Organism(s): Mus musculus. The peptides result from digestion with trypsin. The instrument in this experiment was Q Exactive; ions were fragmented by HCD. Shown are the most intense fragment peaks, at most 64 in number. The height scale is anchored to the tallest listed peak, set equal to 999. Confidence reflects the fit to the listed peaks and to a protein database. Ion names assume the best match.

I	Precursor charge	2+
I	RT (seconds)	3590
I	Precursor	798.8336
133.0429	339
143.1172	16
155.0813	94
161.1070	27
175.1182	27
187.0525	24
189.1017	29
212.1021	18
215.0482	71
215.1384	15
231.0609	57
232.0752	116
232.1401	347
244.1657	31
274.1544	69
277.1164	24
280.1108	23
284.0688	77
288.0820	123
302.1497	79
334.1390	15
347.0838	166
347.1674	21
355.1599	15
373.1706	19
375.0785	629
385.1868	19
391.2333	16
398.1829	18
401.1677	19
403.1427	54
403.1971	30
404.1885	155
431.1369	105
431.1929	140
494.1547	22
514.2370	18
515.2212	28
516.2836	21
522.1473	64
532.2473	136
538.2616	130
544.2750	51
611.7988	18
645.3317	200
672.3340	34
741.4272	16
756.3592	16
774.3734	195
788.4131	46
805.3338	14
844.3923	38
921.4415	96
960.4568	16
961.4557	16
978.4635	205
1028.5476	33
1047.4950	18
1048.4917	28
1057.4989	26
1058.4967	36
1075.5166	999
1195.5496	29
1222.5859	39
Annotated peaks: nothing assigned
Interpretation: no confident match